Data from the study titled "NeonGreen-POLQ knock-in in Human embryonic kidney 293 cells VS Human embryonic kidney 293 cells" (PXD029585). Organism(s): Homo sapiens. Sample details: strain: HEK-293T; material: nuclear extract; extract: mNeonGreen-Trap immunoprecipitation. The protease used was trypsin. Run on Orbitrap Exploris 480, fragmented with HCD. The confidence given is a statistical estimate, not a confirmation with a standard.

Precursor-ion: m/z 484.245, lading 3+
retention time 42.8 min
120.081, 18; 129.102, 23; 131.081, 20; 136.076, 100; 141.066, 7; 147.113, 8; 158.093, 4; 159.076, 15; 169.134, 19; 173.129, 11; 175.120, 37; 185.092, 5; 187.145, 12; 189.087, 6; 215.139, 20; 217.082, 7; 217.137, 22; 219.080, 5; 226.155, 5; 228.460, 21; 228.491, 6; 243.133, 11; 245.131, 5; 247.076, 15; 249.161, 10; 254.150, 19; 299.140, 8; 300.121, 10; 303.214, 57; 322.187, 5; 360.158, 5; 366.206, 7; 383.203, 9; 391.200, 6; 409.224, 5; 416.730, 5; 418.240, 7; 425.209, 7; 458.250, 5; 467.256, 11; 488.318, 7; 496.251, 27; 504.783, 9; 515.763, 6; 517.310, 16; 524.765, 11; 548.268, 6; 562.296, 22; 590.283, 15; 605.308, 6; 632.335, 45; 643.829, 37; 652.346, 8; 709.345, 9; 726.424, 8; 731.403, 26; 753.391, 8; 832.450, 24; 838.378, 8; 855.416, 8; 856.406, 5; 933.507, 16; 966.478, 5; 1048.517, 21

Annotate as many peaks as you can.
a2 131.081
b2-18 141.066
y1-17 158.093
b2 159.076
y1 175.120
TI-28 internal 187.145
DT-28 internal 189.087
TI internal 215.139
DT internal 217.082
IM-28 internal 217.137
MD-28 internal 219.080
IM internal 245.131
MD internal 247.076
b3-18 254.150
y2 303.214
IMD internal 360.158
y6^2 366.206
y7^2 416.730
y3 418.240
y8-18^2 458.250
y8^2 467.256
y9-18^2 515.763
y4 517.310
y9^2 524.765
y10^2 590.283
y5 632.335
y6 731.403
y7 832.450
y8 933.507
y9 1048.517

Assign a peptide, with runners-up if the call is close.
1) GTIMDTTVDVDKR (confident)